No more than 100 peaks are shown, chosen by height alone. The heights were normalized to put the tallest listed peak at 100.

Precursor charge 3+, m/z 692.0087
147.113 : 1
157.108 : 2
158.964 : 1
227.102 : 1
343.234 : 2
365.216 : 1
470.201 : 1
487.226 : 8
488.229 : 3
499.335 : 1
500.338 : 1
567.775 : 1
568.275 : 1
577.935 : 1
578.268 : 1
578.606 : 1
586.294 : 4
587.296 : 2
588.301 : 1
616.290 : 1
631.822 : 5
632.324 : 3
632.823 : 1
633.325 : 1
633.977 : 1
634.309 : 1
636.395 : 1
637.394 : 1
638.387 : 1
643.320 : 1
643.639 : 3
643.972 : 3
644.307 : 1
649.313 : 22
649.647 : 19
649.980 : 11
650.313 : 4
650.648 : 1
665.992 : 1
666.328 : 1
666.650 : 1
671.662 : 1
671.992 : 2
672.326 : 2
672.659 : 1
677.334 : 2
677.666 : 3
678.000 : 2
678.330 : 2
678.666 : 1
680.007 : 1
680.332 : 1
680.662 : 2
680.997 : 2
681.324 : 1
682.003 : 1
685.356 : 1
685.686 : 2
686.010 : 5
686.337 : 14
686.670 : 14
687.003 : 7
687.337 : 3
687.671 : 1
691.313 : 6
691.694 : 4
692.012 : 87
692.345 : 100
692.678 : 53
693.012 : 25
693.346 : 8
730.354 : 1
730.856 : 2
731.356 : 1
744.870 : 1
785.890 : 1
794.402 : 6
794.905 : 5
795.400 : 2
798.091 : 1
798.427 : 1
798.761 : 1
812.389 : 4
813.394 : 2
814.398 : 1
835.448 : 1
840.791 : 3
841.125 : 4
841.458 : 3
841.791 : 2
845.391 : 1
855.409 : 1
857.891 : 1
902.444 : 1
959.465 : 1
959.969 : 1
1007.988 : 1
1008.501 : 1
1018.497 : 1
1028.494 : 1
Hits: unknown

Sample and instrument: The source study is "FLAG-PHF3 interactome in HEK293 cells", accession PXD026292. The sample was obtained from Homo sapiens. Sample conditions: strain: HEK293T; material: cells (anti-FLAG immunoprecipitate); time: 48 h after transfection. Enzyme: trypsin. Measured on Q Exactive (HCD).